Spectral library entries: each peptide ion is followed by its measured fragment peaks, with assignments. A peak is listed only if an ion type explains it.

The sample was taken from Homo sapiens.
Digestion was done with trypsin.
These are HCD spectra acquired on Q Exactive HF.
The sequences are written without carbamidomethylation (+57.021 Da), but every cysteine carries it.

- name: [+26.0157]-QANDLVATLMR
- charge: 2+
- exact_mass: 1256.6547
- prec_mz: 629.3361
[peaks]
591.33	999 y5
690.40	857 y6
175.12	731 y1
127.09	587 a1
198.12	547 a2
1032.55	382 y9
417.21	380 int. ATLM
438.16	348 b4-17
209.09	344 b2-17
803.48	321 y7
918.50	270 y8
323.13	259 b3-17
289.13	219 y2-17
226.12	218 b2
520.29	167 y4
455.19	164 b4
268.17	160 int. ATL-18
158.09	156 y1-17
155.08	121 b1
217.14	120 int. LM-28
272.16	100 int. VAT
187.14	99 int. TL-28
343.16	97 int. NDL
245.13	97 int. LM
402.22	92 y3-17
306.16	90 y2
254.15	86 int. VAT-18
230.08	84 int. ND
215.14	80 int. TL
1103.59	79 y10
286.18	72 int. ATL
ID confidence: 85%

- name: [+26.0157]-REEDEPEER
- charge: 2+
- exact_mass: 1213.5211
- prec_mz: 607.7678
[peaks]
175.12	999 y1
304.16	631 y2
530.26	580 y4
556.23	549 b4
685.28	541 b5
342.13	523 int. DEP
158.09	311 y1-17
659.30	308 y5
1032.41	221 y8
911.37	219 b7
183.12	204 b1
883.38	194 a7
599.26	174 parent-17^2+
903.37	153 y7
641.29	124 y5-18
157.11	101 y1-18
ID confidence: 85%

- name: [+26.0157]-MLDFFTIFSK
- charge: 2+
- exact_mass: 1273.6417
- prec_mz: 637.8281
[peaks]
130.07	999 a1
243.15	290 a2
386.17	276 b3
120.08	241 imm(F)
381.21	174 y3
234.14	151 y2
263.10	131 int. DF
129.10	129 y1-18
235.11	112 int. FS
158.06	102 b1
147.11	102 y1
271.15	91 b2
410.17	79 int. DFF
511.22	71 int. DFFT
742.41	59 y6
378.18	58 int. FFT-18
216.13	55 y2-18
505.25	54 a4
130.09	54 y1-17
249.12	50 int. FT
595.34	50 y5
494.30	45 y4
533.24	45 b4
295.14	35 int. FF
231.11	35 int. FT-18
1004.51	34 y8
396.19	33 int. FFT
215.14	33 int. TI
344.20	32 int. FTI-18
187.14	29 int. TI-28
889.48	26 y7
207.11	22 int. FS-28
267.15	21 int. FF-28
221.13	18 int. FT-28
763.35	16 b6-18
362.21	16 int. FTI
ID confidence: 90%